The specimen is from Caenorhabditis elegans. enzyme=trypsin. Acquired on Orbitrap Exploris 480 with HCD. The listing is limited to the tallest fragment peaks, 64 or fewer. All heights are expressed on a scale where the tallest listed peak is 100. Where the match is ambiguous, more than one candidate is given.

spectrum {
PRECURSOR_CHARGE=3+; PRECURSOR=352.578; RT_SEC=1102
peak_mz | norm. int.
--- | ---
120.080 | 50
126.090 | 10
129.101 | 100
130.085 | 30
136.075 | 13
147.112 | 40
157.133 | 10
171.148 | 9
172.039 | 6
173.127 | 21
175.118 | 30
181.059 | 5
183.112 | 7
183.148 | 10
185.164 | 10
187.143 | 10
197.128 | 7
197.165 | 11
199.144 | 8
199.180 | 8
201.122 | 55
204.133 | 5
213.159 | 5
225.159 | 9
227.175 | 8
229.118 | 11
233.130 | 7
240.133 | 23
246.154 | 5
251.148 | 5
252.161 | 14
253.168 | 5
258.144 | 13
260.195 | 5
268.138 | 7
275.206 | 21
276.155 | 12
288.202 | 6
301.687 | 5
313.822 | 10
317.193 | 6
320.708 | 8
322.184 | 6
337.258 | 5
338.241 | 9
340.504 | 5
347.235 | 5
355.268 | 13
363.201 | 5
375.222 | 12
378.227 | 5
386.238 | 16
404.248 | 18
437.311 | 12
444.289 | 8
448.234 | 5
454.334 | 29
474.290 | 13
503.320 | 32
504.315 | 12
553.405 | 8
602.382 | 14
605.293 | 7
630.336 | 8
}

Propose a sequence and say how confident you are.
KLLVVVEKK
Probability: 0.99

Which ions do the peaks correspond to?
147.112 y1; 275.206 y2; 404.248 y3; 503.320 y4; 252.161 y4++; 602.382 y5; 355.268 b3; 454.334 b4; 553.405 b5; 129.101 y1-H2O; 130.085 y1-NH3; 386.238 y3-H2O; 225.159 b2-NH3; 337.258 b3-H2O; 338.241 b3-NH3; 437.311 b4-NH3